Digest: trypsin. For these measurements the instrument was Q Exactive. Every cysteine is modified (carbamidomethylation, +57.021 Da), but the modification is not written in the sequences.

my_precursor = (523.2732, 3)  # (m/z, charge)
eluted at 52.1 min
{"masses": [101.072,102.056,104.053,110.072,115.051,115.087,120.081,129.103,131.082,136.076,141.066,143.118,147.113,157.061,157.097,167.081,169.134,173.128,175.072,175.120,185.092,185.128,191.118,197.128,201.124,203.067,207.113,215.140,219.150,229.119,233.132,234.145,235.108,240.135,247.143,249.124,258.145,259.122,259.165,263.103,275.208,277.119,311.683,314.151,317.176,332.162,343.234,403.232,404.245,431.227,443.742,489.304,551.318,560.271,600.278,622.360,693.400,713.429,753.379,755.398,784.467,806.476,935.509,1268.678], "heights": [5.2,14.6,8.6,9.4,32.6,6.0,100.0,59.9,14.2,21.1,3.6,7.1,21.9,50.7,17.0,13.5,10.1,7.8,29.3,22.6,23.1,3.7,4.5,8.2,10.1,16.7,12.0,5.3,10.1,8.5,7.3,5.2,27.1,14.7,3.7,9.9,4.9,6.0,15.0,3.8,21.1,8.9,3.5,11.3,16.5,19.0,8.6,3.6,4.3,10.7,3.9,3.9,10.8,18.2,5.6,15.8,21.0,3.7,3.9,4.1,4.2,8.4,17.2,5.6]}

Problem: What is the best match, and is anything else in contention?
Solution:
- SDPSFVEIAAFEKK (confidence 0.99)

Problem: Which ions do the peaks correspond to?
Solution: 102.056: immonium E, 120.081: immonium F, 129.103: y1-H2O+, 147.113: y1+, 175.072: a2+, 203.067: b2+, 275.208: y2+, 311.683: y5++, 314.151: internal-PSF-H2O, 332.162: internal-PSF, 403.232: internal-IAAF, 404.245: y3+, 431.227: internal-PSFV, 551.318: y4+, 560.271: internal-PSFVE, 622.360: y5+, 693.400: y6+, 806.476: y7+, 935.509: y8+, 1268.678: y11+

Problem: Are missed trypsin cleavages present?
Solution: The chain stayed uncut after K13, which makes 1.